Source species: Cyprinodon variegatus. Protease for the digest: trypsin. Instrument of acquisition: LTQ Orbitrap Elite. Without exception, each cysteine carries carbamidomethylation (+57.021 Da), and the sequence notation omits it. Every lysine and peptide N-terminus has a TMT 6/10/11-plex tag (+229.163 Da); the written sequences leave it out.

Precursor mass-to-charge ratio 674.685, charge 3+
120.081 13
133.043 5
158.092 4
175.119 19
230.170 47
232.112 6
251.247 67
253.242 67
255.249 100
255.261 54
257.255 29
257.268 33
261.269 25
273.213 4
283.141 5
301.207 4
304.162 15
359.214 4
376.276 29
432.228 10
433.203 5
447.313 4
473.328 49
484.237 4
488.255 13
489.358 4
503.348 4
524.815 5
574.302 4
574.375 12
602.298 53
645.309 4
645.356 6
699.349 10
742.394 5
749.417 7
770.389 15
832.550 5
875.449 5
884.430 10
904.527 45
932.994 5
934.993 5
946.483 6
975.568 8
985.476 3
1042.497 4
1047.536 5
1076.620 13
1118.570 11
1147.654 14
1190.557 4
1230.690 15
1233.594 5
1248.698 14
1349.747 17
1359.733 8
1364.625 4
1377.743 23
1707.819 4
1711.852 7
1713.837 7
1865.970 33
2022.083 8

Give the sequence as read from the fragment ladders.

Precursor neutral mass is 2021.033 Da (m/z 674.685, charge state 3+).

y ladder as read from the C-terminus, with water plus a proton (19.018) as the base:
y1 376.276: +357.258 = K(+229.16)
y2 473.328: +97.052 = P
y3 574.375: +101.047 = T
From: last y ion; to: whole peptide (MH+); difference: 1447.67 = unidentified residues

b-ion ladder, read starting at the N-terminus, from a single proton (1.007):
b1 359.214: +358.207 = E with the terminal +229.16
b2 488.255: +129.041 = E
b3 602.298: +114.043 = N
b4 699.349: +97.051 = P
b5 770.389: +71.040 = A
b6 884.430: +114.041 = N
b7 985.476: +101.046 = T
b8 1042.497: +57.021 = G

From b 1042.497, y 574.375 and the neutral mass: 406.18 = unidentified residues

So far the sequence reads EENPANTG<gap 406.18>TPK, with masses in place of the unread parts.

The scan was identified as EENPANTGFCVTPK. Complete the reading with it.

406.18 Da is FC[+57.0215]V, whose residues add up to 406.167.
Total: 2021.029 Da calculated, 2021.033 Da from the precursor.

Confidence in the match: firm
Peak labels: 376.28 y1, 473.33 y2, 574.38 y3, 359.21 b1, 488.26 b2, 602.30 b3, 699.35 b4, 770.39 b5, 884.43 b6, 985.48 b7, 1042.50 b8, 574.30 a3, 742.39 a5, 283.14 internal NPA, 120.08 imm F, 133.04 imm C(cam), 230.17 intact tag
Likely interfering peptide: AKMDATATELVEER/3 at m/z 674.70, with 175.12 y1, 304.16 y2, 433.20 y3, 645.36 y5, 875.45 y7, 904.53 b4, 946.48 y8, 975.57 b5, 1047.54 y9, 1076.62 b6, 1118.57 y10, 1147.65 b7, 1233.59 y11, 1248.70 b8, 1377.74 b9